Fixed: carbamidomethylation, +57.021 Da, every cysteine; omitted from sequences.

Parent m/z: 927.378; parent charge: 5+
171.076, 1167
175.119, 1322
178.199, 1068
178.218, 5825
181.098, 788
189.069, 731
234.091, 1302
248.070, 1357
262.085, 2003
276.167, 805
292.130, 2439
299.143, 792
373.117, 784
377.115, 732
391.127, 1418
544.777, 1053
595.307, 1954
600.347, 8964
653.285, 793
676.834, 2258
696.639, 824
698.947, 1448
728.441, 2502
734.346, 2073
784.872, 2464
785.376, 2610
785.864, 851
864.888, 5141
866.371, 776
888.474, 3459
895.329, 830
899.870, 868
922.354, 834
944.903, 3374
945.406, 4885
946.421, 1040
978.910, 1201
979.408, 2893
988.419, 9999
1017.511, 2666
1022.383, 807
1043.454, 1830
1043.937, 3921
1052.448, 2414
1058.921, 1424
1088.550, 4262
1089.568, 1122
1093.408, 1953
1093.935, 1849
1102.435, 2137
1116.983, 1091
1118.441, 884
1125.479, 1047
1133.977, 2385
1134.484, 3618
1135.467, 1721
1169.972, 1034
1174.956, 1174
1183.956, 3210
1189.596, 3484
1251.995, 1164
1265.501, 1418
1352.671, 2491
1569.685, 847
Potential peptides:
#1 CTEGFNADKKCQCDELCSYYQSCCTDYTAECKPQVTR [0.99]
Mods: only the fixed ones | Elemental formula: C187H286N54O70S7 | Intensity explained: 80% | Bonds covered: 23 of 36 | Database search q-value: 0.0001 | Protein: Vitronectin (EGK_08321, G7NGJ1) | Protein positions: 28-64 | Species: Macaca mulatta | Observed mass: 4631.854 Da | Stretches of unproven order: C1-T2, G4-D8, K9-E15, P33-V35
Fragment ions: 175.119 (y1); 234.091 (a2); 248.070 (internal CS); 262.085 (b2); 276.167 (y2); 292.130 (internal YQ); 373.117 (b3-H2O); 377.115 (internal CTD); 391.127 (b3); 544.777 (y9²⁺); 595.307 (y10²⁺); 600.347 (y5); 676.834 (y11²⁺); 728.441 (y6); 734.346 (y12²⁺); 784.872 (y13²⁺); 785.376 (y13²⁺ 13C); 864.888 (y14²⁺); 888.474 (y7); 895.329 (b8); 922.354 (b15²⁺); 944.903 (y15²⁺); 945.406 (y15²⁺ 13C); 978.910 (b16²⁺); 979.408 (y16-H2O²⁺); 988.419 (y16²⁺); 1017.511 (y8); 1022.383 (b24³⁺); 1043.454 (y17-H2O²⁺); 1043.937 (y17-NH3²⁺); 1052.448 (y17²⁺); 1058.921 (b17²⁺); 1088.550 (y9); 1093.408 (b18-H2O²⁺); 1102.435 (b18²⁺); 1125.479 (y18-NH3²⁺); 1133.977 (y18²⁺); 1134.484 (b10-NH3); 1174.956 (b19-H2O²⁺); 1183.956 (b19²⁺); 1189.596 (y10); 1265.501 (b20²⁺); 1352.671 (y11)

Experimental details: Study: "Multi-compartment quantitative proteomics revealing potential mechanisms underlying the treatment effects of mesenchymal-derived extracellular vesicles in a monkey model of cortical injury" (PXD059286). The sample derives from Macaca mulatta. Sample conditions: material: depleted plasma; health: cortical injury of primary motor cortex; time: 14 days after injury (before second infusion). Proteolysis was carried out with trypsin. The spectra come from Orbitrap Fusion Lumos, and fragmentation was by HCD.